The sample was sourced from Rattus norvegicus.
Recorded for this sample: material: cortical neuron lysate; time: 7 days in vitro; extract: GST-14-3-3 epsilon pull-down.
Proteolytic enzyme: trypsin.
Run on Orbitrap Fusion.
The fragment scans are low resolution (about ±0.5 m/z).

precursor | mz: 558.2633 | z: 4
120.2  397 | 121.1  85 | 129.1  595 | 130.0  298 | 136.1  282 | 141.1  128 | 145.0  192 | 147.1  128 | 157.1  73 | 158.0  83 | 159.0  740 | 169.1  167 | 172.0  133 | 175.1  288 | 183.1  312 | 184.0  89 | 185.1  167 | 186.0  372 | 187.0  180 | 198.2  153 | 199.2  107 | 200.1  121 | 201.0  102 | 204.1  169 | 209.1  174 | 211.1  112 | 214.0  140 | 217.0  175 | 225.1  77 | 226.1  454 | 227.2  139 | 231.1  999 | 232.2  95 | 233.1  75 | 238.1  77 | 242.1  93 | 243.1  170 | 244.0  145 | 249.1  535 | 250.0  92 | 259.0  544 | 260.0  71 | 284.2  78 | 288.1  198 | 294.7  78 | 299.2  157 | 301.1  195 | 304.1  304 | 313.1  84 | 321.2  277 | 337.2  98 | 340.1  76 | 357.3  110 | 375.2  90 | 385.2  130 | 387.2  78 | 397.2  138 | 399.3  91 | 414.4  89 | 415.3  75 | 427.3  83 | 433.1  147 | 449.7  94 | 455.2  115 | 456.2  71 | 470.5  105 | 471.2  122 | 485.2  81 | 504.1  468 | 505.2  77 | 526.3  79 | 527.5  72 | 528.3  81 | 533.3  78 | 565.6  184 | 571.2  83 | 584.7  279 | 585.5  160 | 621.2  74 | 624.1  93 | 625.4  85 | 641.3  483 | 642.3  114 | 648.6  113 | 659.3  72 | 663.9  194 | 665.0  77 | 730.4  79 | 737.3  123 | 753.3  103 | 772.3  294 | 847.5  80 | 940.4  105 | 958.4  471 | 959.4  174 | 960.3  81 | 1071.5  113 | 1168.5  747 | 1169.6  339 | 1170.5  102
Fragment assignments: {"y1": 175.1, "y2": 304.1, "y3++": 217.0, "y4": 504.1, "y5": 641.3, "y5++": 321.2, "y6": 772.3, "y7": 958.4, "y8": 1071.5, "y9": 1168.5, "y9++": 584.7, "y1-H2O": 157.1, "y1-NH3": 158.0, "a2": 249.1, "y3 or y10+++": 433.1, "imm. F": 120.2, "imm. W": 159.0, "y4 isotope": 505.2, "y5 isotope": 642.3, "y7 isotope": 959.4, "y9 isotope": 1169.6}
ID: EFGSVNGENKPIWMHAEER
ID confidence: 0.99
Elemental formula: C97H144N28O31S
Calculated monoisotopic mass: 2229.0273 Da
Matched intensity: 36%
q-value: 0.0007
Protein: Kinesin light chain (Klc2, A0A8I5Y868)
Position in protein: 470-488
Residues whose order the peaks leave open: E1-K10